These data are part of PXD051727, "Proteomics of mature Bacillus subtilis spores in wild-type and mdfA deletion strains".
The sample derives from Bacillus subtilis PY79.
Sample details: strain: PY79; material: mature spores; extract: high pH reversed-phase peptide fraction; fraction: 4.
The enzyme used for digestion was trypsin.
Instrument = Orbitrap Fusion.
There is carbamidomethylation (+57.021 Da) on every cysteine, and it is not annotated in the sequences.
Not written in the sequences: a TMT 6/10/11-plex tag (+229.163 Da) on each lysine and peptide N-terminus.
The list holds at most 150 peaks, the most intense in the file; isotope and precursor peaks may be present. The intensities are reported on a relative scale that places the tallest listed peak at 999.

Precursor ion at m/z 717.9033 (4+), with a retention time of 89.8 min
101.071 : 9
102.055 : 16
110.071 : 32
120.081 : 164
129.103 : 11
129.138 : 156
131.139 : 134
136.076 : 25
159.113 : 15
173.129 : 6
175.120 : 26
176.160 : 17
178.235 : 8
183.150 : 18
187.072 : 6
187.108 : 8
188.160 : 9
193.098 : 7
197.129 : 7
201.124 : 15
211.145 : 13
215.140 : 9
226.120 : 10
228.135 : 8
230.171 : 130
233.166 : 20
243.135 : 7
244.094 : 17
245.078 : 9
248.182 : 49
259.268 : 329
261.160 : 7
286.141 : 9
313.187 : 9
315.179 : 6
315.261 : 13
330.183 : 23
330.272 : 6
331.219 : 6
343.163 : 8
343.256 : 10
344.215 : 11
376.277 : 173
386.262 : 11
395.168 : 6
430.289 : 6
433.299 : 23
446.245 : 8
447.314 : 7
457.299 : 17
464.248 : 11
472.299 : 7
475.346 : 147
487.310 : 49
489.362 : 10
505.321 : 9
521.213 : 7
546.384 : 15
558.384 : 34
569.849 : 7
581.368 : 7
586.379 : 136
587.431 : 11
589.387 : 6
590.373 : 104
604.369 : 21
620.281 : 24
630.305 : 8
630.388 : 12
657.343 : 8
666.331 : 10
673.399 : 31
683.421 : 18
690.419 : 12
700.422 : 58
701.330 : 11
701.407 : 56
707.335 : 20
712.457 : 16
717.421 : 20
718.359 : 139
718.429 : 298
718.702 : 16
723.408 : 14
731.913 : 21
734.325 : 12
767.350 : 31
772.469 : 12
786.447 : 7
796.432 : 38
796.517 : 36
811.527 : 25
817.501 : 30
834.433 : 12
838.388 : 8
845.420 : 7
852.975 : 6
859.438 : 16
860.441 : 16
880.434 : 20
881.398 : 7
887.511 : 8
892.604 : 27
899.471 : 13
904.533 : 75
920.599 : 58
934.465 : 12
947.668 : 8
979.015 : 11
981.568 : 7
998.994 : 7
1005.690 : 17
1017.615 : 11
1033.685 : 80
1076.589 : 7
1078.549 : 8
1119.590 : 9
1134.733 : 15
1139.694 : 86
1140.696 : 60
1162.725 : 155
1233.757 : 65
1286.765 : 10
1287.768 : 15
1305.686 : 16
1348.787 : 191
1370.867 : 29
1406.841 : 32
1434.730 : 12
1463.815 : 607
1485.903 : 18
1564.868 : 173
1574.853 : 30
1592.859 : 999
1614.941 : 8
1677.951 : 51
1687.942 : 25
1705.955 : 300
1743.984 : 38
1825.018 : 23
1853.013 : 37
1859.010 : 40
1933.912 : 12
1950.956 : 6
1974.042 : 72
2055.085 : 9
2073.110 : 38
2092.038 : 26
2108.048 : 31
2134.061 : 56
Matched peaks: y1 +R 175.120; y6 673.399; y7 +V 772.469; y10 +QKL 1370.867; y11 +D 1485.903; y12 +E 1614.941; y13 +E 1743.984; y14 +N(+0.98) 1859.010; y15 +N(+0.98) 1974.042; y16 +V 2073.110; b1 +I 343.256; b2 +S 430.289; b3 +G 487.310; b4 +V 586.379; b6 +PI 796.517; y15-NH3++ 979.015; y16-H2O 2055.085; a1 315.261; a4 558.384; imm. Q 101.071; imm. E 102.055; intact tag 230.171; tag reporter 129.138; tag reporter 131.139
Best match: ISGVPIVN(+0.98)N(+0.98)EEDQKLVGIITNR [90%]
Modifications: deamidation on N8 and deamidation on N9
Molecular formula: C120[13C]8H216N30[15N]2O41
Precursor error: -5.9 ppm
Bond coverage: 14 of 21
Protein match: Inosine-5'-monophosphate dehydrogenase (guaB, P21879)
Protein's organism: Bacillus subtilis
Precursor neutral mass: 2867.584 Da